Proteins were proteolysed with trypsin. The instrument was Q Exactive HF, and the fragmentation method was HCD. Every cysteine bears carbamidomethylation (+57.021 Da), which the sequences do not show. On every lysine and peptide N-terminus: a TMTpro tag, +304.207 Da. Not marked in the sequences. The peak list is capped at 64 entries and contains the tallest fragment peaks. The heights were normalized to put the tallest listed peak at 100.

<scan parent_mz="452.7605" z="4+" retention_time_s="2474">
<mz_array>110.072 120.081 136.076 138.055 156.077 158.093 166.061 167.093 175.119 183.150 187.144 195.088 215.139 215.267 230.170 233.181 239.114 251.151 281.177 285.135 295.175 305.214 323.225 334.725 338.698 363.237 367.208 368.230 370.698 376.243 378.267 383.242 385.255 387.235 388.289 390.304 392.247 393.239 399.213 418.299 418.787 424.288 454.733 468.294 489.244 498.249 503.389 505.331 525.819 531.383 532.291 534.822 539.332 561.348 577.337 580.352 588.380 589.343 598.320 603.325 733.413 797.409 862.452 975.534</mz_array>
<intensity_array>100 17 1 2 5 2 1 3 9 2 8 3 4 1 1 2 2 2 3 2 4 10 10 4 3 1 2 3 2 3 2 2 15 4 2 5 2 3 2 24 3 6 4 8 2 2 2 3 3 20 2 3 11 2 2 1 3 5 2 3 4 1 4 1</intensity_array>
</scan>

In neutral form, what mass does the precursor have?
Taking the proton mass 1.00728 off the m/z and then multiplying by 4 gives 1807.013 Da.

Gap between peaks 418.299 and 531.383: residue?
A difference of 113.084 is observed; it matches leucine or isoleucine (L/I), residue mass 113.084.

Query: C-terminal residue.
Arginine, symbol R.

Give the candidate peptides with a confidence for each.
LLHTLEGHAM[+15.9949]PIR, confident

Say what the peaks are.
imm. H	110.072
b1+	418.299
b2+	531.383
y3+	385.255
y5-CH4SO+	539.332
intact tag	305.214
y1+	175.119
internal-TL-CO	187.144
y4-CH4SO+	468.294
a1+	390.304
y7-CH4SO+	733.413
b3++	334.725
y8-CH4SO+	862.452
internal-TL	215.139
b7-H2O++	525.819
y5+	603.325
y3-NH3+	368.230
b7++	534.822
y6-CH4SO++	338.698
internal-GH-CO	167.093
b4-H2O++	376.243
internal-GH	195.088
internal-LH	251.151
internal-HT	239.114
y4+	532.291
y6++	370.698
y1-NH3+	158.093
a2+	503.389
y9-CH4SO+	975.534
y7+	797.409